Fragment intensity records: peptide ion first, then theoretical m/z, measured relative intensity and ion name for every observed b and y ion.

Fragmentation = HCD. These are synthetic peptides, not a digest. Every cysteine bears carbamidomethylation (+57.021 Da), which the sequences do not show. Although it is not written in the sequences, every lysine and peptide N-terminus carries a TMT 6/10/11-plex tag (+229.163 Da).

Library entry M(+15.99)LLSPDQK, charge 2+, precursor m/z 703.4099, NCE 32
376.2757 (17) y1
377.2056 (23) b1
402.2267 (1) y5²⁺
490.2897 (16) b2
504.3343 (100) y2
603.3737 (20) b3
619.3613 (4) y3
690.4058 (19) b4
716.4140 (69) y4
803.4460 (54) y5
902.4855 (19) b6
916.5301 (24) y6
1029.6141 (23) y7

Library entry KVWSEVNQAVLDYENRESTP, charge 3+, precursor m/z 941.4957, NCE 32
116.0706 (14) y1
217.1183 (6) y2
294.2177 (2) b1²⁺
343.7519 (5) b2²⁺
436.7916 (11) b3²⁺
480.3076 (5) b4²⁺
544.8289 (44) b5²⁺
587.4281 (4) b1
589.2940 (3) y5
594.3631 (28) b6²⁺
651.3845 (40) b7²⁺
686.4965 (4) b2
703.3369 (12) y6
715.4138 (89) b8²⁺
750.9324 (100) b9²⁺
800.4666 (49) b10²⁺
832.3795 (7) y7
857.0086 (11) b11²⁺
872.5758 (3) b3
914.5221 (17) b12²⁺
959.6078 (1) b4
995.4429 (26) y8
996.0538 (2) b13²⁺
1060.5751 (2) b14²⁺
1088.6505 (9) b5
1110.4698 (23) y9
1187.7189 (6) b6
1223.5538 (31) y10
1260.1683 (3) b17²⁺
1301.7618 (5) b7
1303.6843 (4) b18²⁺
1322.6223 (18) y11
1354.2083 (3) b19²⁺
1393.6594 (10) y12
1500.8575 (2) b9
1521.7180 (3) y13
1635.7609 (3) y14

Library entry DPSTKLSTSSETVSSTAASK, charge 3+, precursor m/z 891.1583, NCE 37
345.1971 (100) b1
376.2757 (31) y1
463.3078 (37) y2
494.2974 (11) b5²⁺
529.2819 (4) b3
534.3448 (34) y3
550.8394 (12) b6²⁺
594.3555 (12) b7²⁺
605.3820 (29) y4
630.3297 (4) b4
644.8793 (9) b8²⁺
688.3953 (9) b9²⁺
706.4297 (20) y5
731.9113 (8) b10²⁺
793.4617 (23) y6
796.4326 (27) b11²⁺
846.9564 (32) b12²⁺
880.4937 (52) y7
896.4907 (10) b13²⁺
940.0067 (9) b14²⁺
979.5621 (12) y8
1080.6099 (8) y9
1164.1389 (9) y19²⁺

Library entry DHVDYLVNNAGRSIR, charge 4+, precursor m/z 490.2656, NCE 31
175.1190 (19) y1
241.6317 (37) b2²⁺
288.2030 (2) y2
291.1659 (5) b3²⁺
330.2010 (7) y6²⁺
345.1971 (20) b1
348.6794 (90) b4²⁺
375.2350 (3) y3
387.2225 (5) y7²⁺
430.2110 (23) b5²⁺
444.2439 (26) y8²⁺
482.2561 (100) b2
486.7531 (10) b6²⁺
492.9354 (1) y13³⁺
493.7781 (77) y9²⁺
536.2872 (2) b7²⁺
538.6218 (3) y14³⁺
550.3202 (48) y10²⁺
581.3245 (5) b3
588.3576 (1) y5
631.8518 (58) y11²⁺
689.3653 (71) y12²⁺
696.3514 (10) b4
738.8995 (9) y13²⁺
859.4147 (3) b5

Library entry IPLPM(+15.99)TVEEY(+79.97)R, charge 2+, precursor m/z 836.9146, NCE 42
175.1190 (22) y1
343.2543 (100) b1
418.1486 (32) y2
440.3070 (12) b2
547.1912 (14) y3
553.3911 (21) b3
560.7227 (3) y8²⁺
676.2338 (4) y4
775.3022 (19) y5
876.3499 (15) y6
1120.4381 (2) y8

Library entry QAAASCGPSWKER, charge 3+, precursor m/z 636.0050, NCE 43
175.1190 (90) y1
304.1616 (12) y2
358.2288 (100) b1
424.2530 (5) y4²⁺
429.2659 (70) b2
467.7690 (2) y5²⁺
500.3030 (80) b3
516.2954 (10) y6²⁺
544.8062 (12) y7²⁺
571.3401 (52) b4
624.8215 (5) y8²⁺
658.3721 (24) b5
661.4194 (5) y3
668.3375 (7) y9²⁺
703.8560 (7) y10²⁺
739.3746 (6) y11²⁺
774.8931 (16) y12²⁺
818.4028 (9) b6
847.4988 (4) y4
866.4481 (9) b12²⁺
934.5308 (5) y5
1031.5835 (8) y6
1059.5090 (4) b9
1088.6050 (10) y7
1248.6356 (5) y8
1335.6677 (6) y9
1406.7048 (3) y10
1477.7419 (2) y11

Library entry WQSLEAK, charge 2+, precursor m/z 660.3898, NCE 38
376.2757 (100) y1
416.2495 (91) b1
447.3128 (88) y2
544.3081 (71) b2
576.3555 (50) y3
631.3401 (55) b3
689.4395 (33) y4
744.4242 (28) b4
776.4716 (54) y5
873.4668 (46) b5
904.5301 (54) y6
944.5039 (32) b6

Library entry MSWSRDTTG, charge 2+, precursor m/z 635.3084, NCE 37
177.0870 (34) y2
278.1347 (4) y3
361.2107 (44) b1
439.2312 (33) b5²⁺
448.2427 (84) b2
496.7447 (100) b6²⁺
547.2686 (14) b7²⁺
549.2627 (7) y5
597.7924 (13) b8²⁺
634.3220 (45) b3
636.2947 (19) y6
721.3541 (30) b4
822.3741 (12) y7
877.4552 (1) b5
909.4061 (44) y8

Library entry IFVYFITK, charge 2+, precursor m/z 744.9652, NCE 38
343.2543 (100) b1
376.2757 (52) y1
477.3234 (71) y2
490.3227 (92) b2
589.3911 (76) b3
590.4075 (53) y3
737.4759 (43) y4
752.4544 (50) b4
899.5228 (35) b5
900.5392 (61) y5
999.6076 (21) y6
1012.6069 (17) b6
1113.6545 (5) b7
1146.6760 (32) y7

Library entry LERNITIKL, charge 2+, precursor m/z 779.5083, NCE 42
343.2543 (82) b1
371.7241 (7) b4²⁺
472.2969 (68) b2
478.7899 (12) b6²⁺
489.3598 (100) y2
543.8635 (55) y7²⁺
602.4438 (45) y3
628.3979 (65) b3
703.4915 (60) y4
713.9609 (44) b8²⁺
742.4409 (25) b4
816.5756 (25) y5
930.6185 (37) y6
956.5726 (13) b6
1069.6567 (43) b7
1215.7622 (14) y8